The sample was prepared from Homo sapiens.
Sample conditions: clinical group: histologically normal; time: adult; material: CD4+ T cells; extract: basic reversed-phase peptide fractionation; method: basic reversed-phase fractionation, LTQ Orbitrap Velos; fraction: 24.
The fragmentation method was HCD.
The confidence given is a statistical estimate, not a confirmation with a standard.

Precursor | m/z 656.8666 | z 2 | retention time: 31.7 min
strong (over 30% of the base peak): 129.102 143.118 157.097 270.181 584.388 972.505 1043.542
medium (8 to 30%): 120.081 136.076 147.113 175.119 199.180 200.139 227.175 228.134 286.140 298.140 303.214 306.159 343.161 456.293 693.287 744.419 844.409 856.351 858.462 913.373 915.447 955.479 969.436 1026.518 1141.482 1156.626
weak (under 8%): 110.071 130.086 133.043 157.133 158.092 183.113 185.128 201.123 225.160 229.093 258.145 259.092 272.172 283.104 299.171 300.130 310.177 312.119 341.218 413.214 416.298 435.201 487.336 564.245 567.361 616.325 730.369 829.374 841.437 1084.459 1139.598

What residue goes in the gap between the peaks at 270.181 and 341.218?
Here the gap is 71.037, a match for alanine (A) with its residue mass of 71.037.

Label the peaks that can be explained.
  147.113 y1
  303.214 y2
  416.298 y3
  487.336 y4
  584.388 y5
  744.419 y6
  858.462 y7
  972.505 y8
  1043.542 y9
  1156.626 y10
  157.097 b1
  270.181 b2
  341.218 b3
  130.086 y1-NH3
  567.361 y5-NH3
  841.437 y7-NH3
  955.479 y8-NH3
  1026.518 y9-NH3
  1139.598 y10-NH3
  129.102 a1
  157.133 internal LA-CO
  185.128 internal LA
  229.093 internal NN
  299.171 internal LAN
  300.130 internal ANN
  413.214 internal LANN
  133.043 immonium C(cam)

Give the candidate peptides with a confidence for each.
(+43.01)-ILANNC(+57.02)PALRK (very strong, 99%)

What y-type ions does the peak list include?
y1, y2, y3, y4, y5, y6, y7, y8, y9 and y10.

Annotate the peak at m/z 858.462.
What appears at m/z 858.462 is y7, namely the last 7 residues (NCPALRK), charge 1+.

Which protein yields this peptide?
Large ribosomal subunit protein eL30 (RPL30, P62888), residues 47 to 57.